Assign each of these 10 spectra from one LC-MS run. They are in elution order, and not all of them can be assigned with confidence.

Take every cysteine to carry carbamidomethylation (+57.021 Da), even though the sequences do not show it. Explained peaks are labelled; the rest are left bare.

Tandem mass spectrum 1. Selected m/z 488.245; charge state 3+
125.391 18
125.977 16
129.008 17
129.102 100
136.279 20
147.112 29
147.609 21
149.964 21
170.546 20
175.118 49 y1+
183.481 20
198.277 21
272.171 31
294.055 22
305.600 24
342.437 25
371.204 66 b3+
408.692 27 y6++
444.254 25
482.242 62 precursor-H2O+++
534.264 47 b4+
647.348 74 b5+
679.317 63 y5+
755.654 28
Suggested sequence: RVDYLHTDCKR
How sure: 90%
Lower-ranked matches: nothing close
Theoretical neutral mass: 1461.7147 Da

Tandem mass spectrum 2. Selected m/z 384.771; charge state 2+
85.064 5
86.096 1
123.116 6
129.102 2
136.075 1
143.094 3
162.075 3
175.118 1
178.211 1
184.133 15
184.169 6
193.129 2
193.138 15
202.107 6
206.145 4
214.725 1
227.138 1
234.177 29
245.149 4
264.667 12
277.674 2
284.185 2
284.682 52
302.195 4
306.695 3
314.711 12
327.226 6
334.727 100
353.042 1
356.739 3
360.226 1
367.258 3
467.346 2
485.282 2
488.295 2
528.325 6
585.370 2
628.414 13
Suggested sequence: none found

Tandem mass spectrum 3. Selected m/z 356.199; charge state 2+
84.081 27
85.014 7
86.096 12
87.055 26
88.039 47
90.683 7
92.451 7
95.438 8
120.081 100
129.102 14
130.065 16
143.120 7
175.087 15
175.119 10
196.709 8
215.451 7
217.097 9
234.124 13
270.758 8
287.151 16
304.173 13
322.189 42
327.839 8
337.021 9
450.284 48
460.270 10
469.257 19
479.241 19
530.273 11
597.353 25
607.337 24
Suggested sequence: unidentified

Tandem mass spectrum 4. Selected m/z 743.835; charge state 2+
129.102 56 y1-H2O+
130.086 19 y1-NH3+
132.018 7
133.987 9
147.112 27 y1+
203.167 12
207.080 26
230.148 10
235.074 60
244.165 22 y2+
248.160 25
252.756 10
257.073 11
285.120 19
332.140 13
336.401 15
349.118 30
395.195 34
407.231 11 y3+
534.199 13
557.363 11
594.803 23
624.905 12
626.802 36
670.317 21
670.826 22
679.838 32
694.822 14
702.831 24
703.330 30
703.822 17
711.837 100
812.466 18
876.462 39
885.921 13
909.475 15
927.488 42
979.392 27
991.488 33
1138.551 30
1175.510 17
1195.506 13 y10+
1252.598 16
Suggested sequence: KYADDTEQEYPK
How sure: 80%
Lower-ranked matches: nothing close

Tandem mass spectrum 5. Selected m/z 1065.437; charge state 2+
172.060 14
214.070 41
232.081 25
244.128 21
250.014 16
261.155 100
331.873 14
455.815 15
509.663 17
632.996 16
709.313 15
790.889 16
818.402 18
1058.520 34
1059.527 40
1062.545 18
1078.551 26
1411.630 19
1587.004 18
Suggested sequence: not identified

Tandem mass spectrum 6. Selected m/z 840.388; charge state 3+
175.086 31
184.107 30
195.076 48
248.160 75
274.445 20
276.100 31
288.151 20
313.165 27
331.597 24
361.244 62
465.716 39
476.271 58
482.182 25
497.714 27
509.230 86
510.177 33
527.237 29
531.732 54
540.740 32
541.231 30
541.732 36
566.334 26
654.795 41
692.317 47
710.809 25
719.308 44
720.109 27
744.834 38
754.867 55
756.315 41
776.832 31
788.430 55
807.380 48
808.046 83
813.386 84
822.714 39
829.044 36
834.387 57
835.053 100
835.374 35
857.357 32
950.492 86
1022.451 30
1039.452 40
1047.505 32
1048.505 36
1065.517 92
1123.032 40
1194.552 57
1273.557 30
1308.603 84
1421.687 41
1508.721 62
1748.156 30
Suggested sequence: no reliable match

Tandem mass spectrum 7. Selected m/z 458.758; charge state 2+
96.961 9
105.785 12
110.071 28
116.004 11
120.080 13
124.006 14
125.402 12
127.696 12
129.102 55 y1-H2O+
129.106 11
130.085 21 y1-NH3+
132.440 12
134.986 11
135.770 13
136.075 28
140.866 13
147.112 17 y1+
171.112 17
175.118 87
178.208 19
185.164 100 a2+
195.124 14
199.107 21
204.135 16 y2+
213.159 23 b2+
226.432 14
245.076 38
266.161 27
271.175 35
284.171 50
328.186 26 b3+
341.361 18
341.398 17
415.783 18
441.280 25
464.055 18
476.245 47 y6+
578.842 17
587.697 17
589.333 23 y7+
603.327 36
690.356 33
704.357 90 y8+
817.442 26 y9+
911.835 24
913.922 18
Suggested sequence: VLDIGSGAGK
How sure: 95%
Lower-ranked matches: nothing close
Theoretical neutral mass: 915.5025 Da

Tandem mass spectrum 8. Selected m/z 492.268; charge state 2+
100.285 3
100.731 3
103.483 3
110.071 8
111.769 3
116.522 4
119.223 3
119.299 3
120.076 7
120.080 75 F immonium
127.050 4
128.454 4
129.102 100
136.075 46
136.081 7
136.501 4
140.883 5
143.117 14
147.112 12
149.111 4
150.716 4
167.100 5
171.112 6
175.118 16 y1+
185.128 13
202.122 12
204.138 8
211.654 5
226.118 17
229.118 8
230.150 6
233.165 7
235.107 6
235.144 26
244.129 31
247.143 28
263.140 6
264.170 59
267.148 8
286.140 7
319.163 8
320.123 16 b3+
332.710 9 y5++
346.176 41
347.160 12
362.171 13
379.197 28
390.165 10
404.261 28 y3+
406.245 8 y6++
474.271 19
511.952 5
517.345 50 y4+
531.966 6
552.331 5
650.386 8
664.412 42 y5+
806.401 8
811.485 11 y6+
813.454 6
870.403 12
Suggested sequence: GDFFITKR
How sure: 70%
Lower-ranked matches: nothing close

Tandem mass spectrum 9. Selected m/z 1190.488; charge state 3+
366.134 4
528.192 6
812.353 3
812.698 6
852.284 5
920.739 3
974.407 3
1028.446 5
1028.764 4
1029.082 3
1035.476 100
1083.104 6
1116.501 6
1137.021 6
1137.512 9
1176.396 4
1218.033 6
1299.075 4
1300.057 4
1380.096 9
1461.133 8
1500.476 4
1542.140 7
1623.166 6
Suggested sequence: no peptide assigned

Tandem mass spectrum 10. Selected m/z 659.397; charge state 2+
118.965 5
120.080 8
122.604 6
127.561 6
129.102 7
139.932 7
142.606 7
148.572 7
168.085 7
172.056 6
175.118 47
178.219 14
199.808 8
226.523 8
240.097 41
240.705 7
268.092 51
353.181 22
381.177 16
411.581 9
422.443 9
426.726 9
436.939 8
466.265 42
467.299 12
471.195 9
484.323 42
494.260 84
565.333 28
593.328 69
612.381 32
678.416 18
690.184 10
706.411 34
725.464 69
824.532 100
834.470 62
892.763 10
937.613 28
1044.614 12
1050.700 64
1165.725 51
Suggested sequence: no reliable match

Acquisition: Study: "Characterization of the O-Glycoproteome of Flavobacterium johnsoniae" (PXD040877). Organism: Flavobacterium johnsoniae UW101. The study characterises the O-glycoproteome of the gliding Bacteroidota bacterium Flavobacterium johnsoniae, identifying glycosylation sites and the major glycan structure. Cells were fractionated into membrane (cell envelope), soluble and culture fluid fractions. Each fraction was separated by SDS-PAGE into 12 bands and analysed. The sample: strain: UW101; extract: SDS-PAGE gel bands, trypsin digest. The digesting enzyme was trypsin. Spectra were acquired on Orbitrap Fusion Lumos.